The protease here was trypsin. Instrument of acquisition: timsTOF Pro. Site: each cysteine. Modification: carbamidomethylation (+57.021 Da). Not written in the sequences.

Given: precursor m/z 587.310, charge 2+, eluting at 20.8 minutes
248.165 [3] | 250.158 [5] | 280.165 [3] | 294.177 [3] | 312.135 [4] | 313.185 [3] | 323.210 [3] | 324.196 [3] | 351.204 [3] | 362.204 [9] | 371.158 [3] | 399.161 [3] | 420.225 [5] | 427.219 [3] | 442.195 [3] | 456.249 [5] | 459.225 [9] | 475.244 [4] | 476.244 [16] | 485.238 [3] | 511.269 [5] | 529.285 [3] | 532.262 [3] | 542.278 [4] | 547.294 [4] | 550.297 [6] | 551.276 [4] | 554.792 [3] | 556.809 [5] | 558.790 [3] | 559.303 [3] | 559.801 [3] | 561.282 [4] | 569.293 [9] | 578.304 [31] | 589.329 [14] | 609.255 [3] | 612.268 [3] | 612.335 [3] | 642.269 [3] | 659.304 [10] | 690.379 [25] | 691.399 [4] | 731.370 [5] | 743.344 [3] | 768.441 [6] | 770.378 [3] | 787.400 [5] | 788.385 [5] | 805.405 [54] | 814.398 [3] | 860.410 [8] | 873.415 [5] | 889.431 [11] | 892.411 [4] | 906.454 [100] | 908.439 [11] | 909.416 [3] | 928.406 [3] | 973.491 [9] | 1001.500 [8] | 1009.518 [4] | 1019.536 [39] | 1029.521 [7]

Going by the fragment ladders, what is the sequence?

The neutral mass is 1172.605 Da for the 2+ precursor at m/z 587.310.

The y series goes from the C-terminus, and its starting value is water plus a proton (19.018):
y2 248.165: +229.147 = a mass that would fit K + T
y3 362.204: +114.039 = N
y4 476.244: +114.040 = N
y5 589.329: +113.085 = L/I
y6 690.379: +101.050 = T
y7 805.405: +115.026 = D
y8 906.454: +101.049 = T
y9 1019.536: +113.082 = L/I
How far from the last y ion to MH+? 154.08 = a mass that would fit G + P

Reading, N- to C-terminus: <154.08>LTDTLNN<229.147> (unresolved stretches are given as masses). Each L may be isoleucine.

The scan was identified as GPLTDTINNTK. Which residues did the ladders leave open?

154.08 = GP (calculated 154.074)
229.147 = TK (calculated 229.143)
Calculated mass 1172.604 Da; observed 1172.605 Da.

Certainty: very strong
Ions assigned: y2 +TK (248.165), y3 +N (362.204), y4 +N (476.244), y5 +I (589.329), y6 +T (690.379), y7 +D (805.405), y8 +T (906.454), y9 +L (1019.536), y4-NH3 (459.225), y7-H2O (787.400), y7-NH3 (788.385), y8-NH3 (889.431), b3-H2O (250.158), b4-H2O (351.204), b9-H2O (908.439), prec-H2O²⁺ (578.304), internal PLTD (427.219)